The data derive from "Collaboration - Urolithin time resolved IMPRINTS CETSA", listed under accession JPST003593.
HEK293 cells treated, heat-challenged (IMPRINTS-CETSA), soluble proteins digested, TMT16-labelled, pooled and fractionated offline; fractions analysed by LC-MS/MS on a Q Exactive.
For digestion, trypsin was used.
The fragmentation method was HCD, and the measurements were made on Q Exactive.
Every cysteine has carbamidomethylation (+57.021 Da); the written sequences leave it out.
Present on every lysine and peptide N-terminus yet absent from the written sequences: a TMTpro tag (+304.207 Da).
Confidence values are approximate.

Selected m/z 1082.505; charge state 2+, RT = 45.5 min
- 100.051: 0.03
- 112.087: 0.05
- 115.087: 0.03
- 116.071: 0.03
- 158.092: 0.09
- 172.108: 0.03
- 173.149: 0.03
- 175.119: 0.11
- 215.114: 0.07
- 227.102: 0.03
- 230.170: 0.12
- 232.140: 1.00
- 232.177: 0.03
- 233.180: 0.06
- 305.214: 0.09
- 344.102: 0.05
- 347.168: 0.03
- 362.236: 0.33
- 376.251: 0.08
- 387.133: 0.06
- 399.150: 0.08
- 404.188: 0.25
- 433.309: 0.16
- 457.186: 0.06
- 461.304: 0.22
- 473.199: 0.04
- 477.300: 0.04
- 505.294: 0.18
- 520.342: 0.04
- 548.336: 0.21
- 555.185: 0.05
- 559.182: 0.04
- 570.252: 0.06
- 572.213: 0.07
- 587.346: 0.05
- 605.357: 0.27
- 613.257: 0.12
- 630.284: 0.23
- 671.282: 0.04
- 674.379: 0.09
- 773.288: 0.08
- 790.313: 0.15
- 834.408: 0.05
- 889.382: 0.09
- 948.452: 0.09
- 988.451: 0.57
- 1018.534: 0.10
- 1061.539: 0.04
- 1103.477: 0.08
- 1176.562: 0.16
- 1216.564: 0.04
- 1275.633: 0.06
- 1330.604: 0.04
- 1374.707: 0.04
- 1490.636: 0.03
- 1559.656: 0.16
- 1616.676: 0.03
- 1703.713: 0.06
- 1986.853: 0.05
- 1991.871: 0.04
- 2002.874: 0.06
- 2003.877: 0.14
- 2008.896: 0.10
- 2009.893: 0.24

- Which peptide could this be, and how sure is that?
  GVSGS[Dehydrated]CNIDVVCPEGDGR, probability 0.90

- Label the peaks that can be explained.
  112.087 immonium R-NH3, 158.092 y1-NH3, 175.119 y1, 215.114 y2-NH3, 227.102 internal PE, 232.140 y2, 305.214 cleaved tag, 344.102 internal S[Dehydrated]CN, 347.168 y3, 362.236 b1, 387.133 internal CPE, 399.150 internal PEGD, 404.188 y4, 433.309 a2, 457.186 internal S[Dehydrated]CNI, 461.304 b2, 520.342 a3, 548.336 b3, 587.346 b4-H2O, 605.357 b4, 613.257 y6-NH3, 630.284 y6, 674.379 b5, 773.288 y7-NH3, 790.313 y7, 834.408 b6, 889.382 y8, 948.452 b7, 988.451 y9, 1061.539 b8, 1103.477 y10, 1176.562 b9, 1216.564 y11, 1275.633 b10, 1330.604 y12, 1374.707 b11, 1490.636 y13, 1559.656 y14, 1616.676 y15, 1703.713 y16

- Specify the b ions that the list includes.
  b1, b2, b3, b4, b5, b6, b7, b8, b9, b10 and b11.

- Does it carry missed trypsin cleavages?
  None present.